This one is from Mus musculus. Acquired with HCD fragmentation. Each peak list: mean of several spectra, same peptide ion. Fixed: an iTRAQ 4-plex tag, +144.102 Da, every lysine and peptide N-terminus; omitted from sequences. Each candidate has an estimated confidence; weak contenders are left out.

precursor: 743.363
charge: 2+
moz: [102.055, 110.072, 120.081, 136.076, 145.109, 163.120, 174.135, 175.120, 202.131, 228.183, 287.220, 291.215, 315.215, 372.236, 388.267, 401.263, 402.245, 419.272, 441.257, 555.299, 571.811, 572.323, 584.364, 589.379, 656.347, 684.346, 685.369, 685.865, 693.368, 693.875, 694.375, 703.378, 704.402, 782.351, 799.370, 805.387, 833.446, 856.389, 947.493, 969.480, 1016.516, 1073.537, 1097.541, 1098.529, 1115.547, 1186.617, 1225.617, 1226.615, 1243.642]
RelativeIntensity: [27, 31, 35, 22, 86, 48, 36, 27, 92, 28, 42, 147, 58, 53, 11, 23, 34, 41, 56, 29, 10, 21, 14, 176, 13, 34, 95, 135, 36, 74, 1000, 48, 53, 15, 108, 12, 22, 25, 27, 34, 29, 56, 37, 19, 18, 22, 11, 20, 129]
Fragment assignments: 102.055 is imm(E), 145.109 is cleaved tag, 174.135 is a1, 202.131 is b1, 287.220 is a2, 291.215 is y1, 315.215 is b2, 372.236 is b3, 401.263 is y2-H2O, 402.245 is y2-NH3, 419.272 is y2, 441.257 is b4-H3PO4, 555.299 is b5-H3PO4, 589.379 is y4, 684.346 is b6-H3PO4, 694.375 is precursor-H3PO4(2+), 704.402 is y5, 799.370 is b7-H3PO4, 833.446 is y6, 856.389 is b8-H3PO4, 947.493 is y7, 969.480 is b9-H3PO4, 1016.516 is y8-H3PO4, 1073.537 is y9-H3PO4, 1097.541 is b10-H3PO4, 1098.529 is b10-H3PO4 isotope, 1186.617 is y10-H3PO4
Leading candidate: GLGS[+79.9663]NEDGLQK 0.99
Modified residues: phosphorylation on S4; Elemental formula: C53[13C]6H101N16[15N]2O24P; Intensity explained: 74%; Bond coverage: 9 of 10; Protein match: E3 ubiquitin-protein ligase TRIM47 (Trim47, Q8C0E3); Protein positions: 390-400; Residues the ladder does not order: G8-L9